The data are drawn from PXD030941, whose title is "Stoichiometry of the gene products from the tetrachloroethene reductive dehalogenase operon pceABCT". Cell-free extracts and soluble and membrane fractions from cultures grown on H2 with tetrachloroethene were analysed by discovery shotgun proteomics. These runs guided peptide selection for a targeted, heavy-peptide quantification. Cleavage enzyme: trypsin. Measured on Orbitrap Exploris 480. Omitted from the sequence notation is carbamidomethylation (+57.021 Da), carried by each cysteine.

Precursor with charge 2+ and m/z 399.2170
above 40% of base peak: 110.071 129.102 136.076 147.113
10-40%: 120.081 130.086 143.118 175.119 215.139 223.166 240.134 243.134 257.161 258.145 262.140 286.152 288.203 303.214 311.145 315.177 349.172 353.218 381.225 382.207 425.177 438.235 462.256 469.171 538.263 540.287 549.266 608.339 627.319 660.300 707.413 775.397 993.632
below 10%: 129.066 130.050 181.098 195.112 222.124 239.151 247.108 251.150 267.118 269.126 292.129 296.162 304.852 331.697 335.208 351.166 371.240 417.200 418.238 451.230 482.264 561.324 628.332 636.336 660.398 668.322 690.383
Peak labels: Imm-H at 110.071 | y1 at 175.119 | b3-H2O at 240.134 | b3 at 258.145 | y4-NH3++ at 262.140 | y2 at 288.203 | y4 at 540.287
Leading candidate: SVAHDLR, 30%; alternatively EKGTAYK isolated at M+1, 10%
Observed mass: 796.419 Da